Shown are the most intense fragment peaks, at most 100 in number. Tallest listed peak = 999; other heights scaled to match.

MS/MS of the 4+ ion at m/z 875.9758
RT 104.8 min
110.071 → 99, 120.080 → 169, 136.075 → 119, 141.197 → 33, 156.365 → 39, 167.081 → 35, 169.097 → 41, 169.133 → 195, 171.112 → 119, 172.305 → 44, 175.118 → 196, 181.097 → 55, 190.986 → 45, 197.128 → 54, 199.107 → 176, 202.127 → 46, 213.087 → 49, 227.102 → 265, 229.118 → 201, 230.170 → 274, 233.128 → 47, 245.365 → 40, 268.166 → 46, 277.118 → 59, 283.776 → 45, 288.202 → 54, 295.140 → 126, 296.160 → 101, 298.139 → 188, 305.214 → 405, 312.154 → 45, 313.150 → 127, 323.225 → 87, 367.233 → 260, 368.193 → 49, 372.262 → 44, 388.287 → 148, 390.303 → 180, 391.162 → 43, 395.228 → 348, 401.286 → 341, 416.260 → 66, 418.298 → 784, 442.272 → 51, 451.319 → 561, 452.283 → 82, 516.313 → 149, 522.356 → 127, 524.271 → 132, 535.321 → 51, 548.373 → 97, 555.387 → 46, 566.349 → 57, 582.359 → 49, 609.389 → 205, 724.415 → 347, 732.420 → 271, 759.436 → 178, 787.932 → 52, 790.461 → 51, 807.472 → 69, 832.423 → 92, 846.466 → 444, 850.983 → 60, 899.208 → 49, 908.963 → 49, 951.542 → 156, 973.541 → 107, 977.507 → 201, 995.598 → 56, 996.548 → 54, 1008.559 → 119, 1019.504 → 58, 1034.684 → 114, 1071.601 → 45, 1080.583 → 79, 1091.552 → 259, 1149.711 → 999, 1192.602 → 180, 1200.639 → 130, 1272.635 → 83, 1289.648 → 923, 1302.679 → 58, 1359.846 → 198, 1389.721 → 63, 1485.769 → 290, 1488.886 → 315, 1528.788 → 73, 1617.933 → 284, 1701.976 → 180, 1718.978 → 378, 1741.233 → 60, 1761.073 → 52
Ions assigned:
- y1 +R, 175.118
- y2 +L, 288.202
- y3 +L, 401.286
- y4 +D, 516.313
- y7 +TAA, 759.436
- y8 +S, 846.466
- y9 +M, 977.507
- y10 +N, 1091.552
- y11 +T, 1192.602
- y12 +P, 1289.648
- y14 +PV, 1485.769
- b1 +(+304.21)-I, 418.298
- b4 +PSK(+304.21), 1034.684
- b5 +D, 1149.711
- b7 +PL, 1359.846
- b8 +E, 1488.886
- b9 +E, 1617.933
- b10 +T, 1718.978
- b13 2+ +PEA, 1008.559
- b5-H2O 2+, 566.349
- b10-H2O 2+, 850.983
- a1, 390.303
- internal AP, 169.097
- internal PV-CO, 169.133
- internal TP-CO, 171.112
- internal TP-H2O, 181.097
- internal PV, 197.128
- internal TP, 199.107
- internal DP, 213.087
- internal PE, 227.102
- internal DL, 229.118
- internal APV, 268.166
- internal PTN-H2O, 295.140
- internal PEA, 298.139
- internal PTN, 313.150
- internal MSTA, 391.162
- internal PVPT, 395.228
- internal PSK(+304.21)D, 732.420
- cleaved tag, 305.214
Likeliest peptide: (+304.21)-IPSK(+304.21)DPLEETPEAPVPTNMSTAADLLR
How sure: almost certain, 99%
Formula: C141[13C]14H256N34[15N]4O50S
Residues whose order the peaks leave open: P2-K4, P6-L7, P11-A13, P14-V15, T21-A23

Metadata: The biological material was derived from Mus musculus. Conditions of this sample: material: chondrocytes; extract: total protein (unenriched); fraction: 03. Digestion protease: trypsin. Mass spectrometer used: Orbitrap Fusion Lumos.